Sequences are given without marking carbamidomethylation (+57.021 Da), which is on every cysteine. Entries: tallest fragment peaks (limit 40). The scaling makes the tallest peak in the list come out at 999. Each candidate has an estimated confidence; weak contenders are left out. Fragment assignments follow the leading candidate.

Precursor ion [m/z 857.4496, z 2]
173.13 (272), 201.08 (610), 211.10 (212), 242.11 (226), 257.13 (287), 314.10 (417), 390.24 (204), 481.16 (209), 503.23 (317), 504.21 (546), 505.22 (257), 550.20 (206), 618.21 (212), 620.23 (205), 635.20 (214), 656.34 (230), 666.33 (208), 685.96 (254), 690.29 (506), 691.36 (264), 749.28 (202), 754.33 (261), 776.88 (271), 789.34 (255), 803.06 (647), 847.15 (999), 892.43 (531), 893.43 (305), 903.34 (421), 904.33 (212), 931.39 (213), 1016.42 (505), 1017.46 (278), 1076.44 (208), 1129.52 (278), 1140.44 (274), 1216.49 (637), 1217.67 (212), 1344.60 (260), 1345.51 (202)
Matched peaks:
1216.49,y12
504.21,y5
690.29,y7
1016.42,y10
903.34,y9
1017.46,y10 isotope
1129.52,y11
691.36,y7 isotope
1344.60,y13
789.34,y8
242.11,b2
1217.67,y12 isotope
904.33,y9 isotope
481.16,b4-NH3
390.24,y4
1345.51,y13 isotope
Potential peptides:
  IQQQSLLNVADNSGAR	0.99
PTMs: none | Monoisotopic mass: 1712.8806 Da | Organism: Trichodesmium erythraeum | Measured neutral mass: 1712.885 Da

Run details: Derived from Trichodesmium erythraeum IMS101. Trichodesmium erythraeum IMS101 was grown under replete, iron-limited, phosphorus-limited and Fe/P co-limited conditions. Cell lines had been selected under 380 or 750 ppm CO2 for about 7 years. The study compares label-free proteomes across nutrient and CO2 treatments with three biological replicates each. Recorded for this sample: strain: IMS101. enzyme=trypsin. Instrument used: Orbitrap Fusion. Fragment m/z values are accurate only to about 0.5.